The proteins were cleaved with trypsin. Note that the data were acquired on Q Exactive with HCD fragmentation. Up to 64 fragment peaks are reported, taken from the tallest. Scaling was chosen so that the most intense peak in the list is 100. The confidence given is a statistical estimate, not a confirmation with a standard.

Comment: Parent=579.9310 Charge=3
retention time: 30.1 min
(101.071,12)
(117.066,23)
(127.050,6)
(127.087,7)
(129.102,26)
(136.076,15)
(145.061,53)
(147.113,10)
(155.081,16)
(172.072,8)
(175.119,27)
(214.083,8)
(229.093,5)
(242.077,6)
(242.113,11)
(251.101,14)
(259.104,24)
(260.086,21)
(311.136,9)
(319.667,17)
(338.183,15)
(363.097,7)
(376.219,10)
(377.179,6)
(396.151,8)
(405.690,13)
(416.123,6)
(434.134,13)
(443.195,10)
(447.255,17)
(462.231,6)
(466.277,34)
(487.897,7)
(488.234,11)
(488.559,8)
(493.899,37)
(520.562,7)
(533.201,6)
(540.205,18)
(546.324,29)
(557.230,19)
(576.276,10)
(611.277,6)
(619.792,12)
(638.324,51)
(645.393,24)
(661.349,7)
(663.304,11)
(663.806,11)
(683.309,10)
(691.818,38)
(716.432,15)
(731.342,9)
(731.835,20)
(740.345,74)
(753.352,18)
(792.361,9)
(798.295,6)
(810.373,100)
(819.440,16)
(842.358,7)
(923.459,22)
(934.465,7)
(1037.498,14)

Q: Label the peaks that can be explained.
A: {"y1+ +R": 175.119, "y2+ +Y": 338.183, "y3+ +K": 466.277, "y5+ +GD": 638.324, "y5++": 319.667, "y6+ +D": 753.352, "y6++": 377.179, "y7+ +G": 810.373, "y7++": 405.690, "y8+ +L": 923.459, "y8++": 462.231, "y9+ +N": 1037.498, "y10++ +N": 576.276, "y11++ +S": 619.792, "y12++ +S": 663.304, "y13++ +G": 691.818, "y14++ +P": 740.345, "y14+++": 493.899, "b2+ +SG": 145.061, "b3+ +N": 259.104, "y7-H2O+": 792.361, "y11-NH3++": 611.277, "y13-NH3++": 683.309, "y14-H2O++": 731.342, "y14-NH3++": 731.835, "b2-H2O+": 127.050, "b3-NH3+": 242.077, "b5-NH3+": 396.151, "b9-NH3+": 798.295, "a2+": 117.066, "int. PG-CO": 127.087, "int. PG": 155.081, "int. GN": 172.072, "int. NN": 229.093, "int. PGS": 242.113, "int. PGSSNN": 557.230, "imm Y": 136.076, "y12++ iso1": 663.806}

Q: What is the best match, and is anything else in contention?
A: SGNPGSSNNLGDGDKYR (0.99)